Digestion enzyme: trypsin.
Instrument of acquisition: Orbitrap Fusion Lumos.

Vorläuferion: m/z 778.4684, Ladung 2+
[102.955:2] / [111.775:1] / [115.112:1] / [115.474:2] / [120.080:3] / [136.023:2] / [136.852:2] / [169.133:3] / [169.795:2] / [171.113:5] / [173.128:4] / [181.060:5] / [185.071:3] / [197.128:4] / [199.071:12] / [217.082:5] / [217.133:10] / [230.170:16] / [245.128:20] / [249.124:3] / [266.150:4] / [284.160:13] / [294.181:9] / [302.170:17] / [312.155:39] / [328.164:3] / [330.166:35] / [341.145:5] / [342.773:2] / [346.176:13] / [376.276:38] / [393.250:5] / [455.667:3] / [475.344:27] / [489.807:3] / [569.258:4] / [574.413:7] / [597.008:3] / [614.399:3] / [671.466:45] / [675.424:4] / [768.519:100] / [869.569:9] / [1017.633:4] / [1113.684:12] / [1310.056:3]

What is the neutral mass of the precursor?
Result 1554.922 Da; calc: (m/z − 1.00728) × 2.

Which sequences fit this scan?
[+42.0106]-SSILPFTPPVVK[+229.1629] (confidence 0.99)

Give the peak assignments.
768.519: y5, 671.466: y4, 312.155: b3-H2O, 376.276: y1, 330.166: b3, 475.344: y2, 245.128: internal-PF, 302.170: a3, 230.170: tag ion, 346.176: internal-PFT, 199.071: b2-H2O, 1113.684: y8, 217.133: internal-PF-CO, 294.181: internal-PPV, 869.569: y6, 574.413: y3, 217.082: b2, 393.250: internal-PPVV, 197.128: internal-PV, 169.133: internal-PV-CO, 249.124: internal-FT, 328.164: internal-PFT-H2O, 120.080: Imm-F

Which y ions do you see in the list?
y1, y2, y3, y4, y5, y6 and y8.

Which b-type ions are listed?
b2 and b3.